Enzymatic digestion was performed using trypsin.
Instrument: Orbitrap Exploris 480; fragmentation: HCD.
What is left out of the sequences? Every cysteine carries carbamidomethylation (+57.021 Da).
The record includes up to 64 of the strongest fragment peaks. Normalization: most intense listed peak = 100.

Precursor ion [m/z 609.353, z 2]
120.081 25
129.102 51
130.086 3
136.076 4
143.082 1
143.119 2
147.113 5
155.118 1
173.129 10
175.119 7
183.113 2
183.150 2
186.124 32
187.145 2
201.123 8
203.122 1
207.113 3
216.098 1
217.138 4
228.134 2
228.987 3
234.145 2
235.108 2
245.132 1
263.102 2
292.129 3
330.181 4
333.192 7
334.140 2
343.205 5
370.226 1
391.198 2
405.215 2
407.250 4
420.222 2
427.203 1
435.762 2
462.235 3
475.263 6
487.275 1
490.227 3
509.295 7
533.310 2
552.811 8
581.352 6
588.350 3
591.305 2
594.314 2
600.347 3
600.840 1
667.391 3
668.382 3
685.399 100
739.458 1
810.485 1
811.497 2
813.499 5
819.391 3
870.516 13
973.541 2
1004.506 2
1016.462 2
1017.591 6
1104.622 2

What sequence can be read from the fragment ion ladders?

Since the precursor at m/z 609.353 has charge 2+, its neutral mass is 1216.691 Da.

The y ladder begins at 19.018 (water plus a proton) and is read from the C-terminus:
y1 175.119: +156.101 = R
y? 475.263: +300.144 = a gap of unknown composition
y? 588.350: +113.087 = L/I
y? 685.399: +97.049 = P
y? 813.499: +128.100 = K
y? 870.516: +57.017 = G
y? 1017.591: +147.075 = F
y? 1104.622: +87.031 = S
Final y -> MH+: 113.08 = L/I

With a proton (1.007) as the starting point, the b ladder from the N-terminus reads:
b2 201.123: +200.116 = a gap, perhaps L/I + S, or T + V
b4 405.215: +204.092 = a gap, perhaps F + G
b5 533.310: +128.095 = K

These singly charged ions give only part of the sequence: LSFGKPL(300.144 Da)R. Any L could be I.

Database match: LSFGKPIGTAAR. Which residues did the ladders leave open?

GTAA accounts for the 300.144 gap (calc. 300.143).
Total: 1216.693 Da calculated, 1216.691 Da from the precursor.

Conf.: secure
Fragment annotation: y1+ (175.119), y5+ (475.263), y6+ (588.350), y7+ (685.399), y7++ (343.205), y8+ (813.499), y8++ (407.250), y9+ (870.516), y9++ (435.762), y10+ (1017.591), y10++ (509.295), y11+ (1104.622), y11++ (552.811), b2+ (201.123), b4+ (405.215), b5+ (533.310), y7-H2O+ (667.391), y7-NH3+ (668.382), b2-H2O+ (183.113), b3-H2O+ (330.181), a2+ (173.129), p-H2O++ (600.347), p-NH3++ (600.840), internal AA (143.082), internal GK (186.124), internal SF-CO (207.113), internal SF (235.108), internal SFG (292.129), internal FGK (333.192), internal SFGK (420.222), immonium F (120.081)